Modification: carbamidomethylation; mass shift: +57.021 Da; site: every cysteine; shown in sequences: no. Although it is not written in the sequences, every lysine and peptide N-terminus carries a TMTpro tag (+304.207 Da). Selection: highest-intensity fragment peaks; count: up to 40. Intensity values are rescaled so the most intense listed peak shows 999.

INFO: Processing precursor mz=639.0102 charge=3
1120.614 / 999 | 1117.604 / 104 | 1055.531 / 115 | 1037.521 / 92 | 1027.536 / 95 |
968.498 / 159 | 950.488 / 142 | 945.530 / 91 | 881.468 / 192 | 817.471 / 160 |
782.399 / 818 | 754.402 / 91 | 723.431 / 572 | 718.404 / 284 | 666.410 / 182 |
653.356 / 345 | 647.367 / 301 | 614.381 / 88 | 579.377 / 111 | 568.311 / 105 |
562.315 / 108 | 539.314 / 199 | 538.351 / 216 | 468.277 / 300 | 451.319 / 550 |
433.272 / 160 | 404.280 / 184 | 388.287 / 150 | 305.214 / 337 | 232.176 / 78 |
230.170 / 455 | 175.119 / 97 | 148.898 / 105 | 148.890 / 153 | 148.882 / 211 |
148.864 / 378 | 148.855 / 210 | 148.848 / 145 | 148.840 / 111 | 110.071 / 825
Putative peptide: YANEVSSHGGASK
Certainty: 99%
Modified residues: only the fixed ones
Theoretical neutral mass: 1914.0092 Da
Intensity explained: 52%
Protein match: Signal recognition particle subunit SRP68 (Srp68, Q8BMA6)
Location: 491-503
Organism: Mus musculus
Measured neutral mass: 1914.009 Da
Stretches of unproven order: G10-A11
Explained peaks:
110.071 → H immonium
305.214 → cleaved tag
451.319 → y1+
468.277 → b1+
538.351 → y2+
539.314 → b2+
653.356 → b3+
666.410 → y4+
723.431 → y5+
754.402 → a4+
782.399 → b4+
881.468 → b5+
950.488 → b6-H2O+
968.498 → b6+
1027.536 → a7+
1037.521 → b7-H2O+
1055.531 → b7+
Probable second peptide in the scan: VQDAVQQHQQK (3+), giving y2+ 579.377, b3+ 647.367, b4+ 718.404, b5+ 817.471, b6+ 945.530

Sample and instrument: This sample is of Mus musculus origin. Sample conditions: material: chondrocytes; extract: total protein (unenriched); fraction: 02. Protease used: trypsin. Tandem mass spectra were obtained on Orbitrap Fusion Lumos.